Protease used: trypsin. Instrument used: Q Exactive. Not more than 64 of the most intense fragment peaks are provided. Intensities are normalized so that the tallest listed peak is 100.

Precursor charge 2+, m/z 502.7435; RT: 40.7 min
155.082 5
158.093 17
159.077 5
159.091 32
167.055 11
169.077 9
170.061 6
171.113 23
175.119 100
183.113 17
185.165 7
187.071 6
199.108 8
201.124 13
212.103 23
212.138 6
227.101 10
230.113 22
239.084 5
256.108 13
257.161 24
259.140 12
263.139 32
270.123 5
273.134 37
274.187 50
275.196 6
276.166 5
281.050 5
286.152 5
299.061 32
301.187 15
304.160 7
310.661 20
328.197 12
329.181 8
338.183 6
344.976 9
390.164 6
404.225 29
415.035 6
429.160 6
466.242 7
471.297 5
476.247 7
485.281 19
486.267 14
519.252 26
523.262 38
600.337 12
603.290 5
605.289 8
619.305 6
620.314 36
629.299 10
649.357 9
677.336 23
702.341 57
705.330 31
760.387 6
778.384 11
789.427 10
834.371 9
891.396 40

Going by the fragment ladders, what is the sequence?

The precursor appears at m/z 502.7435 with charge 2+; its neutral mass is 1003.472 Da.

For the y series, read from the C-terminus and start from water plus a proton (19.018):
y1 175.119: +156.101 = R
y3 404.225: +229.106 = a gap that fits Q + T (order open)
y4 519.252: +115.027 = D
y5 705.330: +186.078 = W
y6 834.371: +129.041 = E
y7 891.396: +57.025 = G
Beyond the last y ion, up to the whole peptide (MH+): 113.08 = L/I

What the steps support is LGEWD[229.106 Da]R; they leave the rest open. Leu and Ile weigh the same, so both are written L.

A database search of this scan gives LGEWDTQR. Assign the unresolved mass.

TQ weighs 229.106, for the gap of 229.106.
Total: 1003.472 Da calculated, 1003.472 Da from the precursor.

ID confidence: 0.99
Peak identities:
175.12,y1
891.40,y7
159.09,W immonium
705.33,y5
404.23,y3
519.25,y4
171.11,b2
158.09,y1-NH3
834.37,y6
286.15,y2-NH3